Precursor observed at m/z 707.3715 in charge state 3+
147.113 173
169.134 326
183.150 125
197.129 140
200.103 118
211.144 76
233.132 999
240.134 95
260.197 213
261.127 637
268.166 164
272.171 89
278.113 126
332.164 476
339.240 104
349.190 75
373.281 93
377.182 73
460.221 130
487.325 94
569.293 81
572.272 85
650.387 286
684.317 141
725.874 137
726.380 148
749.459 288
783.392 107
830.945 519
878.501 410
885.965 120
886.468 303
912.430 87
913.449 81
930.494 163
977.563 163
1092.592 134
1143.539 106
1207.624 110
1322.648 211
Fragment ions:
147.113 y1
260.197 y2
373.281 y3
487.325 y4
650.387 y5
749.459 y6
878.501 y7
977.563 y8
1092.592 y9
1207.624 y10
1322.648 y11
725.874 y12(2+)
830.945 y14(2+)
930.494 y16(2+)
261.127 b2
332.164 b3
460.221 b4
1143.539 b10
572.272 b10(2+)
885.965 y15-H2O(2+)
886.468 y15-NH3(2+)
197.129 b2-CH4SO
268.166 b3-CH4SO
233.132 a2
183.150 int. PL-CO
200.103 int. AQ
211.144 int. PL
278.113 int. YN
339.240 int. PLK
377.182 int. VYN
569.293 int. PLKDN(+0.98)
684.317 int. PLKDN(+0.98)D
726.380 y12(2+) iso1
Suggested sequence: M(+15.99)LAQPLKDN(+0.98)DVEVYNIIK
Estimated confidence: secure, 98%
Modifications: oxidation on M1 and deamidation on N9
Molecular formula: C94H154N22O31S
Bonds covered: 15 of 17
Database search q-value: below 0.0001
Protein match: Serine hydroxymethyltransferase, cytosolic (SHMT1, Q5E9P9)
Measured neutral mass: 2119.093 Da
Stretches of unproven order: M1-L2, P5-L6

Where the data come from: Derived from Bos taurus. Sample details: strain: German Holstein; material: kidney cortex and medulla; medium: total mixed ration, 15% crude protein. Protein digestion was performed with trypsin. The measurements were made on Q Exactive HF.